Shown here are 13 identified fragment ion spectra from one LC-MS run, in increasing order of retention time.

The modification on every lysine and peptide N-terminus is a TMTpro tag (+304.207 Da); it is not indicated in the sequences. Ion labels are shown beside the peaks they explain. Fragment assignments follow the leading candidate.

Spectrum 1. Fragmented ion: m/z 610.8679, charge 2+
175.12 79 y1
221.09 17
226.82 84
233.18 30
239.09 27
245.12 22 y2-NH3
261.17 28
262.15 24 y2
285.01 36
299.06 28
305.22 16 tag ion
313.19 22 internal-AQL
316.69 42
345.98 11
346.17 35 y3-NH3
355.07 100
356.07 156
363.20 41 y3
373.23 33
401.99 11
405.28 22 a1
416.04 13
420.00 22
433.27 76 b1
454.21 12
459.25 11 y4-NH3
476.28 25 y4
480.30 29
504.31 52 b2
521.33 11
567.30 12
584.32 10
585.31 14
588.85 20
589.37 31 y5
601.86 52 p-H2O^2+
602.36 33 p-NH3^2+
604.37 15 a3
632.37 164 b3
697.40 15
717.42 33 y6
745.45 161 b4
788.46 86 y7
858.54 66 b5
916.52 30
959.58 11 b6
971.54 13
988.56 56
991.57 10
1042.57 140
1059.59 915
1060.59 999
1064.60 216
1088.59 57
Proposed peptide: QAQLITSR
Assignment confidence: almost certain
Precursor neutral mass: 1219.721 Da

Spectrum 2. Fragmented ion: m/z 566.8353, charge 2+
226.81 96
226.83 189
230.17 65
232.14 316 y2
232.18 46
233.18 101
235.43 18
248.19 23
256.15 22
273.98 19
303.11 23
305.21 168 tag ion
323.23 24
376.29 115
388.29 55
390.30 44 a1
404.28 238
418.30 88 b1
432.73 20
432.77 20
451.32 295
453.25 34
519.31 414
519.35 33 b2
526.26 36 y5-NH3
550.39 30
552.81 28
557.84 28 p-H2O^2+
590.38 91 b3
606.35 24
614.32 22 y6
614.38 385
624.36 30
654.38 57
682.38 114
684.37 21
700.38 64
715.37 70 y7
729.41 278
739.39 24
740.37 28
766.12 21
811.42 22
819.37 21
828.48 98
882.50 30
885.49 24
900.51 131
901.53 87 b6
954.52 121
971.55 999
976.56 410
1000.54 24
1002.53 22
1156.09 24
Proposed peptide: ITAPVDGR
Assignment confidence: highly likely
Precursor neutral mass: 1131.656 Da

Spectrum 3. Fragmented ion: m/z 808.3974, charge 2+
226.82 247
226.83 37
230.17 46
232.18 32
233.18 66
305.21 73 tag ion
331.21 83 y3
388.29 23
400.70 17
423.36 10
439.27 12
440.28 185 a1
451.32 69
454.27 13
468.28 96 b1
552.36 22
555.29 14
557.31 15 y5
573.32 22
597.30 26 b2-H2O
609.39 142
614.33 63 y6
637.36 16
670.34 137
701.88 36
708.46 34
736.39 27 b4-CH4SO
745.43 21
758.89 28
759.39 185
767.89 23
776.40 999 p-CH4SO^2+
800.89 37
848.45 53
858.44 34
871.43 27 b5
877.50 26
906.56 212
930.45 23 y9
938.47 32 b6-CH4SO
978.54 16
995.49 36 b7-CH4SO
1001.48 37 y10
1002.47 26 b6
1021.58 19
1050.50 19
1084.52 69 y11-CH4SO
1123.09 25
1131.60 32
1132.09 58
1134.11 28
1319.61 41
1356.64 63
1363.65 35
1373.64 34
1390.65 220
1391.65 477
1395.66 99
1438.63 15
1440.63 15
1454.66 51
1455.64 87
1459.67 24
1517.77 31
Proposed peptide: YM[Oxidation]ANAMGPEGVR
Assignment confidence: highly likely
Precursor neutral mass: 1614.780 Da

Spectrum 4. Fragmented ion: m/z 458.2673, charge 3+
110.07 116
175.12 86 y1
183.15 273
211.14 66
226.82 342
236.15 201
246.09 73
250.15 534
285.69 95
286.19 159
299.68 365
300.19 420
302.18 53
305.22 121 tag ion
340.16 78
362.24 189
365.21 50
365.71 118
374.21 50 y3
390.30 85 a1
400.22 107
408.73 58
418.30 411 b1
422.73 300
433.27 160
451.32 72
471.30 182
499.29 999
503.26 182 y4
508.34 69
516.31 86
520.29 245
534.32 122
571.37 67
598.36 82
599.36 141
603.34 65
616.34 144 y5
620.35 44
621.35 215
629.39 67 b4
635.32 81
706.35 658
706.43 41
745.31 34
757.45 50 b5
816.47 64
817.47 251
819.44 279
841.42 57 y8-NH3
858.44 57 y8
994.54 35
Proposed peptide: LPGGQLEQAR
Assignment confidence: highly likely
Precursor neutral mass: 1371.780 Da

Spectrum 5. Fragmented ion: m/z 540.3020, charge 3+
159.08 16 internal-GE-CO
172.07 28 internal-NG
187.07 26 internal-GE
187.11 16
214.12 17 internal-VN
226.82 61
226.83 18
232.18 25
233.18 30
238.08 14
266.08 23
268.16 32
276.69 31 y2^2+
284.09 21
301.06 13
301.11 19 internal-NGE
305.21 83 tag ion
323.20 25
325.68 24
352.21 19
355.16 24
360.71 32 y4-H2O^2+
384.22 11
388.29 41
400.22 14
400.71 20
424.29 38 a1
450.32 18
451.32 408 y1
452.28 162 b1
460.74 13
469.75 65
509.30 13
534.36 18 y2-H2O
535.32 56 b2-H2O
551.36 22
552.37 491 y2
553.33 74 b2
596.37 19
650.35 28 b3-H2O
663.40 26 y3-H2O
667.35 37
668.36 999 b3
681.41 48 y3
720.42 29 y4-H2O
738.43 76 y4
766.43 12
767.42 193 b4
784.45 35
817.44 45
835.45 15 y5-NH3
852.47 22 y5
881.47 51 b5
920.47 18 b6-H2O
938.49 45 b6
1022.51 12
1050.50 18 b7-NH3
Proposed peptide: FTDVNGETK
Assignment confidence: almost certain
Precursor neutral mass: 1617.884 Da

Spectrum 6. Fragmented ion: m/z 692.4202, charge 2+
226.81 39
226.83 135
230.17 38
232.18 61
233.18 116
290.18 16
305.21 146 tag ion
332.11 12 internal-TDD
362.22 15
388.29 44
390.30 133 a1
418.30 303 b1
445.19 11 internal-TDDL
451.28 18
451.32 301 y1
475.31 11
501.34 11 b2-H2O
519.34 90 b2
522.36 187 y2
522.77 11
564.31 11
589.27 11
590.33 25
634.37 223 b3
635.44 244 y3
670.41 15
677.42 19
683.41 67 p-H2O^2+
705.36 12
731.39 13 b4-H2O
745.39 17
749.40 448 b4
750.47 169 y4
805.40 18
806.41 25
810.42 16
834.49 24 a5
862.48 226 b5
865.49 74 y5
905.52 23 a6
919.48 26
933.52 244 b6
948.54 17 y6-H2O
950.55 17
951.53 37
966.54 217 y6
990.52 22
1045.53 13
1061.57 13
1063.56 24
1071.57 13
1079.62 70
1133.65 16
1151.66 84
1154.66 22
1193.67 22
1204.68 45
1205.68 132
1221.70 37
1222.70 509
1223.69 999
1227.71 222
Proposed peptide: LTDDLAK
Assignment confidence: almost certain
Precursor neutral mass: 1382.826 Da

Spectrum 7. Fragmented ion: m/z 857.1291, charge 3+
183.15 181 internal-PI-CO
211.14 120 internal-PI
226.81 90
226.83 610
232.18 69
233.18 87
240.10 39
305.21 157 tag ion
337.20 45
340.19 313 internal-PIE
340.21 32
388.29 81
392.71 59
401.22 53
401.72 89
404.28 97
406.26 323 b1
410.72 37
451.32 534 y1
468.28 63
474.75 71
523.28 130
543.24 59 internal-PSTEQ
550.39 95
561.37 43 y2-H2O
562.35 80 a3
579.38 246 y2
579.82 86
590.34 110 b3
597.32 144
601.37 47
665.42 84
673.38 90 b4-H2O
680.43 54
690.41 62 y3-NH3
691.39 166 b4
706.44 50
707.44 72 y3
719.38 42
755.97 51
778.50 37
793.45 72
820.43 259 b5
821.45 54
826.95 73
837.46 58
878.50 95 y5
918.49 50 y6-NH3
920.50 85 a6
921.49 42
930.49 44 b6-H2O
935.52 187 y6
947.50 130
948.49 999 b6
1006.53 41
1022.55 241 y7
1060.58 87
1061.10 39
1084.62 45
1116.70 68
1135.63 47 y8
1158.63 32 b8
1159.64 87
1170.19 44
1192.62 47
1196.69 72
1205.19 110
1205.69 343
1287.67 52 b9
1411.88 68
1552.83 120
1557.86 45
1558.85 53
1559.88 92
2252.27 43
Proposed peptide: TPSTEQPIEFLSGGNQQK
Assignment confidence: almost certain
Precursor neutral mass: 2568.365 Da
Another precursor seems to contribute: VGEEVEIVGIKETQK [z=3] - y3 680.43, b4 719.38, b6 947.50, b7 1060.58, b8 1159.64, y7 1411.88

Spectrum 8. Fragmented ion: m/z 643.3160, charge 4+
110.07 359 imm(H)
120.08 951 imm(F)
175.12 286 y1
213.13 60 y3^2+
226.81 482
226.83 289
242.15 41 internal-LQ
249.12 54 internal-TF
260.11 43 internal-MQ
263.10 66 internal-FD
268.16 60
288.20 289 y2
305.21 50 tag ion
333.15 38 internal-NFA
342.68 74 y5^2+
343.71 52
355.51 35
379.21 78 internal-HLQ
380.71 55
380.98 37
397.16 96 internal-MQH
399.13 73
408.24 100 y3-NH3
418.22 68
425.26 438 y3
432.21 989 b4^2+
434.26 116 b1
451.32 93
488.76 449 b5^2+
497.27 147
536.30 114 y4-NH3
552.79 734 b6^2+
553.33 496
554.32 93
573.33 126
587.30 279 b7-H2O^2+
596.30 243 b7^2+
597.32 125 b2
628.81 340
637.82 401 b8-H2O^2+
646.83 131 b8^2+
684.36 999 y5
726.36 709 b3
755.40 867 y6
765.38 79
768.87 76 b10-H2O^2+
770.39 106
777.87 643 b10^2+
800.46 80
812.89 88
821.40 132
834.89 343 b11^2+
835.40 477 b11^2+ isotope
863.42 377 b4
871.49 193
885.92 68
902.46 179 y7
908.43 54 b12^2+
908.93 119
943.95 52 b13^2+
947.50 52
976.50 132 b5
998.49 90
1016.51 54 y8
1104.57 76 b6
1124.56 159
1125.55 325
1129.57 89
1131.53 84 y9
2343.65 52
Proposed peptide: EYEHLQSTFDNFAMQHIR
Assignment confidence: almost certain
Precursor neutral mass: 2569.235 Da

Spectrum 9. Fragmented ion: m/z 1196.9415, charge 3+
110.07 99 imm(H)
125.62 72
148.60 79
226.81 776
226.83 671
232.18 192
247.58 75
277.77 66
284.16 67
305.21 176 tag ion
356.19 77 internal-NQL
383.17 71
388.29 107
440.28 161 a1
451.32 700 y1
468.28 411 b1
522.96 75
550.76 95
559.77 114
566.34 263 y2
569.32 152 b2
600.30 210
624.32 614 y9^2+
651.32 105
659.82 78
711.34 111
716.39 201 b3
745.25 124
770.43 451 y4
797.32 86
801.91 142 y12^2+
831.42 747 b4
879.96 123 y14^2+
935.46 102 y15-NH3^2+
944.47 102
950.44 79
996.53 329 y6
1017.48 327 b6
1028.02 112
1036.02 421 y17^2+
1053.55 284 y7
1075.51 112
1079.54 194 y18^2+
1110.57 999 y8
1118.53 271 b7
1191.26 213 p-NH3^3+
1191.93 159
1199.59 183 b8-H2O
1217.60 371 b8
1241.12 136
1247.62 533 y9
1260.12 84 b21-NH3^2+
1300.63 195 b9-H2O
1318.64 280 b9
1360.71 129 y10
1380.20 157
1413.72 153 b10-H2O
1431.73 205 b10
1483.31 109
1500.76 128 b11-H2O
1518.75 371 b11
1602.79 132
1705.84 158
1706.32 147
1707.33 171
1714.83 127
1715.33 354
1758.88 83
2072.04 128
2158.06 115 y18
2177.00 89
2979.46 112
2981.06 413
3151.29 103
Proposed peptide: YTFDGETVTLSPSQGVNQLHGGPEGFDK
Assignment confidence: almost certain
Precursor neutral mass: 3587.803 Da

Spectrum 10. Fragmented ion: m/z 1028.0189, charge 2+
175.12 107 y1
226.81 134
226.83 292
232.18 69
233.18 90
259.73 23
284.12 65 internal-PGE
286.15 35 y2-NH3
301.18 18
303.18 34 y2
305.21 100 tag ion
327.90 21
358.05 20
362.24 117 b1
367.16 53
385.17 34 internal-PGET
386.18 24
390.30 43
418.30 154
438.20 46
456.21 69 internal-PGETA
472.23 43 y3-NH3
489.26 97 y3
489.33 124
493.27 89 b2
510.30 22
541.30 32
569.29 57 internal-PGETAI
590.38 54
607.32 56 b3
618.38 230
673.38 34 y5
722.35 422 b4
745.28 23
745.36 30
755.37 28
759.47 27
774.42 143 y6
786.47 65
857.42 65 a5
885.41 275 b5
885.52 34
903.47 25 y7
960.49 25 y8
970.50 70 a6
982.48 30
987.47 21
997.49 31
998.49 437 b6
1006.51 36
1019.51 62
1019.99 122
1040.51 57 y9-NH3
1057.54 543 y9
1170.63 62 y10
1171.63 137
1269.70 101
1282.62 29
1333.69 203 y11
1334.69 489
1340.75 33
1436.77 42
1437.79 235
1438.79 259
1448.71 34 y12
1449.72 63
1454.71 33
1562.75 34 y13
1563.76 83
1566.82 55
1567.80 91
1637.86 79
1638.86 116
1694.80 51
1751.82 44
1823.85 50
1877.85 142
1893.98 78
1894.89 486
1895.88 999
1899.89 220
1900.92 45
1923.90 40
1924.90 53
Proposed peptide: GMNDYLPGETAIWQR
Assignment confidence: almost certain
Precursor neutral mass: 2054.023 Da

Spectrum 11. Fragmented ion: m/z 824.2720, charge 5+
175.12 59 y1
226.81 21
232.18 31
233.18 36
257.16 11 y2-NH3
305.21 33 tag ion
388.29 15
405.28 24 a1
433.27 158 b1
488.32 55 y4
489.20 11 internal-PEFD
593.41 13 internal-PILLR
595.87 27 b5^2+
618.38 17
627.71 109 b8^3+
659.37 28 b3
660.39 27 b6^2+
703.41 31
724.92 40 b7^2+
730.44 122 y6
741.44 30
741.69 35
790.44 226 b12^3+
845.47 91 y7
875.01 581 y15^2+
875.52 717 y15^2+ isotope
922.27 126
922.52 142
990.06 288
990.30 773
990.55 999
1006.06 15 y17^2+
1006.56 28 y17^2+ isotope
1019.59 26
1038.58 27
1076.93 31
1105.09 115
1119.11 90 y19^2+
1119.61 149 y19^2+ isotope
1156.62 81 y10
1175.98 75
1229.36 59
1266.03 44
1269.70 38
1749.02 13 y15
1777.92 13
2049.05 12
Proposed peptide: QPEVKEEKPEFDPILLRPVDDLELTVR
Assignment confidence: almost certain
Precursor neutral mass: 4116.324 Da

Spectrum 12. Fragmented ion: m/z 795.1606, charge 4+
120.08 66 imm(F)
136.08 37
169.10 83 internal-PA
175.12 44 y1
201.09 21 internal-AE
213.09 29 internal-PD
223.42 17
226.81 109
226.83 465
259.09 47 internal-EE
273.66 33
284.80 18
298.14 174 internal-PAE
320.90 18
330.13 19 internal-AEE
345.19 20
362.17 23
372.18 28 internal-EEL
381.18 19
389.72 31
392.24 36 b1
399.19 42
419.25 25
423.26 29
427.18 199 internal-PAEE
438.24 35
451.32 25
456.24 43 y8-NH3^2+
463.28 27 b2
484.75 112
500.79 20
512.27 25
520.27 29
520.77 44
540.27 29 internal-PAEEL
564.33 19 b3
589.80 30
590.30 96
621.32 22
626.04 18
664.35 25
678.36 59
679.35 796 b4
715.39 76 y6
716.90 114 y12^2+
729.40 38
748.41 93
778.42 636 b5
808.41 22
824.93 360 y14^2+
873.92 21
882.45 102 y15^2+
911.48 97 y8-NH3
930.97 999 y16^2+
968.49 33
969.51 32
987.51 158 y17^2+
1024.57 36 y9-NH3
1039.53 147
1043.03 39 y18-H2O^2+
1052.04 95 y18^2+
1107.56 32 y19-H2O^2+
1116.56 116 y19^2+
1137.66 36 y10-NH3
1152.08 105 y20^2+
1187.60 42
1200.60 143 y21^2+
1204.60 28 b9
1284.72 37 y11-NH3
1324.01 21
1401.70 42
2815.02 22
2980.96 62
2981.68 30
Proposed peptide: SATDVPAEELPDSEMFLLGRPMLQAR
Assignment confidence: almost certain
Precursor neutral mass: 3176.613 Da

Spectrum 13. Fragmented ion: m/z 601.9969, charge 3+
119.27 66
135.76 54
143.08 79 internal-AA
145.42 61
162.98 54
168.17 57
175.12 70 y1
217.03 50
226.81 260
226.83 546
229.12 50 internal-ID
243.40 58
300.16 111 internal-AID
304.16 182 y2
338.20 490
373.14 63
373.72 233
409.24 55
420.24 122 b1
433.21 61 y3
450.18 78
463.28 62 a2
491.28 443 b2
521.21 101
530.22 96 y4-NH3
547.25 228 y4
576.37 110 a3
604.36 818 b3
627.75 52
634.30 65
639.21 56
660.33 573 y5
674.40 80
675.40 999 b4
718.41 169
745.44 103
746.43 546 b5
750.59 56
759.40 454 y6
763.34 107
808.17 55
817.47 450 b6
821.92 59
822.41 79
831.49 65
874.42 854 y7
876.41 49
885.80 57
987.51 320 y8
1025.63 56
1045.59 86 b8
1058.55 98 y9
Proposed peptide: DAIAAAIDVLNEER
Assignment confidence: almost certain
Precursor neutral mass: 1802.969 Da

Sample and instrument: Proteolysis: trypsin. For these measurements the instrument was Orbitrap Fusion Lumos.